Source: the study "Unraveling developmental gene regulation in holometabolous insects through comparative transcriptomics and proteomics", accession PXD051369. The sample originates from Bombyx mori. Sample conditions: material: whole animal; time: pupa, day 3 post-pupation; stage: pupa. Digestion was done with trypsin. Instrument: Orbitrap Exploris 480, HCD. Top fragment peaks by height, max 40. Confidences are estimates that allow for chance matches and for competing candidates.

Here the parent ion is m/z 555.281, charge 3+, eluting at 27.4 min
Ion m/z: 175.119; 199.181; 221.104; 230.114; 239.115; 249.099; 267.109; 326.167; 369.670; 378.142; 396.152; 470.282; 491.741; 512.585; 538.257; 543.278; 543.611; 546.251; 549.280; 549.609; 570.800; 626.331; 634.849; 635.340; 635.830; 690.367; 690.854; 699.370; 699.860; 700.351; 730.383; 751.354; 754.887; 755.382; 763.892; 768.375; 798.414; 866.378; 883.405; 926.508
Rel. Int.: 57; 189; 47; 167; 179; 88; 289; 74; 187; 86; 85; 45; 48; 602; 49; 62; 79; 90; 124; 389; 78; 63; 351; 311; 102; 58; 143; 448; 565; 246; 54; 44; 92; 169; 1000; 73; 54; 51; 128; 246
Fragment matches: 926.508 is y8, 634.849 is y10 2+ +WR, 699.370 is y11 2+ +E, 763.892 is y12 2+ +E, 267.109 is b2 +HE, 396.152 is b3 +E, 369.670 is b5 2+ +WR, 626.331 is y10-NH3 2+, 690.367 is y11-H2O 2+, 690.854 is y11-NH3 2+, 754.887 is y12-H2O 2+, 755.382 is y12-NH3 2+, 249.099 is b2-H2O, 378.142 is b3-H2O, 239.115 is a2, 549.280 is precursor-H2O 3+, 549.609 is precursor-NH3 3+, 230.114 is QT internal
Candidate: HEEWRPAERQTPK
How sure: medium